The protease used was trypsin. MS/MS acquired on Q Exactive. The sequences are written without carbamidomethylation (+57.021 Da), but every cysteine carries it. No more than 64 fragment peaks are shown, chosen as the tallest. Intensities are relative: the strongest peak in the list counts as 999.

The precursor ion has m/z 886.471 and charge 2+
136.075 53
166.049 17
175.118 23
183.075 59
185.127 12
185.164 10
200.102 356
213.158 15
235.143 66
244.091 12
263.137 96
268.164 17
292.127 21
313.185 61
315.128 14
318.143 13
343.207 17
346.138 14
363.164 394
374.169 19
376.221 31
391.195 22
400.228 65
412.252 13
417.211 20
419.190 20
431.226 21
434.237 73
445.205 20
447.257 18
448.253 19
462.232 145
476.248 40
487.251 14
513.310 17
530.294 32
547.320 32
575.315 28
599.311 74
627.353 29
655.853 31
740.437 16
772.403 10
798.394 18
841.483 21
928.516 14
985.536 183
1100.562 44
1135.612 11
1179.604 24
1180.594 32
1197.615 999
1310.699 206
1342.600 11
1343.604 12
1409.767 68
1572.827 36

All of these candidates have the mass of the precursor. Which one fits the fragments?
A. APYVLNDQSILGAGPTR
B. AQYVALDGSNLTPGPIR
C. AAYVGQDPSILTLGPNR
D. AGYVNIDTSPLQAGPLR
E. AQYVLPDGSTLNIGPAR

Answer E: AQYVLPDGSTLNIGPAR. Matched fragment ions of the b and y series: 2 for A, 8 for B, 4 for C, 4 for D and 20 for E.

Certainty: confident
Assignments:
Imm-Y 136.075
y1 175.118
b2-NH3 183.075
internal VL-CO 185.164
b2 200.102
internal VL 213.158
internal YV-CO 235.143
internal YV 263.137
internal IGP 268.164
internal QY 292.127
y3 343.207
b3-NH3 346.138
b3 363.164
internal YVL 376.221
internal QYV 391.195
y4 400.228
a4 434.237
b4-NH3 445.205
b4 462.232
y5 513.310
a5 547.320
b5 575.315
y12++ 599.311
y6 627.353
y13++ 655.853
y7 740.437
y8 841.483
y9 928.516
y10 985.536
y11 1100.562
y12-H2O 1179.604
y12-NH3 1180.594
y12 1197.615
y13 1310.699
y14 1409.767
y15 1572.827